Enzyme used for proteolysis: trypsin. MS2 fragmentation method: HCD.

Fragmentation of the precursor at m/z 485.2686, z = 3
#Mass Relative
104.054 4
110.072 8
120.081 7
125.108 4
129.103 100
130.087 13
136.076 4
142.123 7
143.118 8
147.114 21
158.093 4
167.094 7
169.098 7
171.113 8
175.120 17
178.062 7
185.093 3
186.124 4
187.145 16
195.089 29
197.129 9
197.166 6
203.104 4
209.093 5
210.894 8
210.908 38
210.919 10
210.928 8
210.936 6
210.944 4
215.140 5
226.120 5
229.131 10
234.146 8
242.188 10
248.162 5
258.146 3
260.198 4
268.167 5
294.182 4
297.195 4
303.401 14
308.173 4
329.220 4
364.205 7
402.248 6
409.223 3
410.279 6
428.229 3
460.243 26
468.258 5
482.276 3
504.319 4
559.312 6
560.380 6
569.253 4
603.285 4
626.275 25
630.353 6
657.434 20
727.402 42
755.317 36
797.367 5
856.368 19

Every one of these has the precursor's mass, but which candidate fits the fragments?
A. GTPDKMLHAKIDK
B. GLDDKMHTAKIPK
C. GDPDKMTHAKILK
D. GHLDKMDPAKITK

Best fit: D

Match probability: 99%
Fragment ions: 104.054 (Imm-M), 110.072 (Imm-H), 129.103 (y1-H2O), 130.087 (y1-NH3), 147.114 (y1), 167.094 (a2), 195.089 (b2), 248.162 (y2), 308.173 (b3), 329.220 (y6 2+), 560.380 (y5), 630.353 (y11 2+), 657.434 (y6), 727.402 (precursor 2+), 797.367 (b7)
Likely interfering peptide: LTEGC[Carbamidomethyl]SFR (2+), giving 175.120 (y1), 215.140 (b2), 409.223 (y3), 569.253 (y4), 626.275 (y5), 755.317 (y6), 856.368 (y7)